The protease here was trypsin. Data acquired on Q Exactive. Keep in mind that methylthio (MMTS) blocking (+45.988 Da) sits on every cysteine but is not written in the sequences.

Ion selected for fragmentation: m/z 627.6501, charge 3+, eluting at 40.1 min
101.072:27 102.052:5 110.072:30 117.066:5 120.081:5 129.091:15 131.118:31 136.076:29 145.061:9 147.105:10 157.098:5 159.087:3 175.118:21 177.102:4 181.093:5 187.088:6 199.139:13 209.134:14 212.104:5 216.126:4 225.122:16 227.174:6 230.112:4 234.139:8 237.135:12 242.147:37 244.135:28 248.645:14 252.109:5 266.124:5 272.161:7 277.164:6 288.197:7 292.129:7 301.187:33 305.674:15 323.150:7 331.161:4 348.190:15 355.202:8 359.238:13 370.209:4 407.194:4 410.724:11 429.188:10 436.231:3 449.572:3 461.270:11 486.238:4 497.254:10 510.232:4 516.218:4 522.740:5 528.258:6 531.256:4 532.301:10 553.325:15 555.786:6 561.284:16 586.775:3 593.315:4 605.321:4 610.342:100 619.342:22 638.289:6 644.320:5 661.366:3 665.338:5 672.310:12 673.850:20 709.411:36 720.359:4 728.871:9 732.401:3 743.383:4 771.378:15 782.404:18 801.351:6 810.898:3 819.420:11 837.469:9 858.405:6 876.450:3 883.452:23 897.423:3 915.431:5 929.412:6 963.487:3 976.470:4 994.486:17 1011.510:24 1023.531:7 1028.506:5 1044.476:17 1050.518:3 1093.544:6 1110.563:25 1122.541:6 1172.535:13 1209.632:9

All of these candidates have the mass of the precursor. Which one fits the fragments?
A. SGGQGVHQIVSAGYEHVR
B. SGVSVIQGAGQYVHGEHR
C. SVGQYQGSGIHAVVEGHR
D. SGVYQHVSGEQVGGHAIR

SGVYQHVSGEQVGGHAIR, choice D. Matched b and y ions: 6 for A, 5 for B, 3 for C and 24 for D.

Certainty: 0.99
Explained peaks: y1 +R (175.118) | y3 +AI (359.238) | y5 +GH (553.325) | y5 2+ (277.164) | y6 +G (610.342) | y6 2+ (305.674) | y7 +V (709.411) | y8 +Q (837.469) | y10 +GE (1023.531) | y11 +S (1110.563) | y11 2+ (555.786) | y12 +V (1209.632) | y12 2+ (605.321) | y13 2+ +H (673.850) | b2 +SG (145.061) | b4 +VY (407.194) | b6 +QH (672.310) | b7 +V (771.378) | b8 +S (858.405) | b9 +G (915.431) | b10 +E (1044.476) | b10 2+ (522.740) | b11 +Q (1172.535) | b11 2+ (586.775) | y6-NH3 (593.315) | y8-NH3 2+ (410.724) | y11-NH3 (1093.544) | y13-NH3 2+ (665.338) | y14-H2O 2+ (728.871) | y15-NH3 2+ (810.898) | b9-H2O (897.423) | a2 (117.066) | a6 (644.320) | a7 (743.383) | GV internal (157.098) | HV internal (237.135) | GGH internal (252.109) | QH internal (266.124) | YQ internal (292.129) | YQH internal (429.188) | VYQH internal (528.258) | Q immonium (101.072) | H immonium (110.072) | Y immonium (136.076)
Apparently also in the isolation window: LQQTYSALNSK, charge 2, m/z 626.83; its peaks: y3 (348.190) | b3 (370.209) | y4 (461.270) | y6 (619.342) | y7 (782.404) | y8 (883.452) | y9 (1011.510)